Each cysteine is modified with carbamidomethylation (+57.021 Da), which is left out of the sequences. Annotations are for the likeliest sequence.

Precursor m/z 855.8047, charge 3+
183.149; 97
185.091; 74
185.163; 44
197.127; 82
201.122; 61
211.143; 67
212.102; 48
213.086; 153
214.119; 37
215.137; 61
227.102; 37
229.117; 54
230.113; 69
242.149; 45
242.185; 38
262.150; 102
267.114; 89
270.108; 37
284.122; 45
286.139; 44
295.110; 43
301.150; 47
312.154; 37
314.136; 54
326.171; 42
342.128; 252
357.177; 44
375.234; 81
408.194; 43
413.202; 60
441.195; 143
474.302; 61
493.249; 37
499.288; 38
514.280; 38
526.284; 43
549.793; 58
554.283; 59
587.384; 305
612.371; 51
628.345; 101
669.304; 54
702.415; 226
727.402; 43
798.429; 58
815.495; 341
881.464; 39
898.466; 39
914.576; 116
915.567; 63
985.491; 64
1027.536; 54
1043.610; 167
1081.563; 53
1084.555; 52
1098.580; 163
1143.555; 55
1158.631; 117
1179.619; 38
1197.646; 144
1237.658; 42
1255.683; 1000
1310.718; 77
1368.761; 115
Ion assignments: 262.150 y2 +SR | 375.234 y3 +I | 474.302 y4 +V | 587.384 y5 +L | 702.415 y6 +D | 815.495 y7 +L | 914.576 y8 +V | 1043.610 y9 +E | 1158.631 y10 +D | 1255.683 y11 +P | 628.345 y11^2+ | 1368.761 y12 +L | 242.185 b2 +LK | 499.288 b5 +EAG | 612.371 b6 +L | 727.402 b7 +D | 798.429 b8 +A | 1027.536 b10 +TQ | 514.280 b10^2+ | 1098.580 b11 +A | 549.793 b11^2+ | 1197.646 b12 +V | 1310.718 b13 +L | 1237.658 y11-H2O | 881.464 b9-H2O | 1081.563 b11-NH3 | 1179.619 b12-H2O | 183.149 LP-CO internal | 185.091 PD-CO internal | 201.122 IS internal | 211.143 LP internal | 212.102 TQ-H2O internal | 213.086 PD internal | 229.117 LD internal | 230.113 TQ internal | 242.149 AGL internal | 286.139 GLD internal | 301.150 ATQ internal | 326.171 LPD internal | 342.128 PDE internal | 357.177 AGLD internal | 441.195 PDEV internal | 554.283 PDEVL internal | 669.304 PDEVLD internal
Candidates:
#1 LKEAGLDATQAVLPDEVLDLVISR: 0.99
PTMs: none
Molecular formula: C113H193N29O38
Monoisotopic mass: 2564.4061 Da
Share of listed intensity explained: 83%
Cleavages seen: 18 of 23
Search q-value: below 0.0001
Measured neutral mass: 2564.392 Da

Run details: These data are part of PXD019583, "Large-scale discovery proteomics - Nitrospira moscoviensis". organism=Nitrospira moscoviensis. The sample: run type: fraction series; strain: M-1; genome: NZ_CP011801.1; material: cells; medium: NOB mineral salts medium with nitrite; setting: membrane bioreactor, steady state; extract: soluble protein fraction, high pH reversed-phase fractionated; fraction: high pH fraction 6. The protease here was trypsin. Instrument: Q Exactive.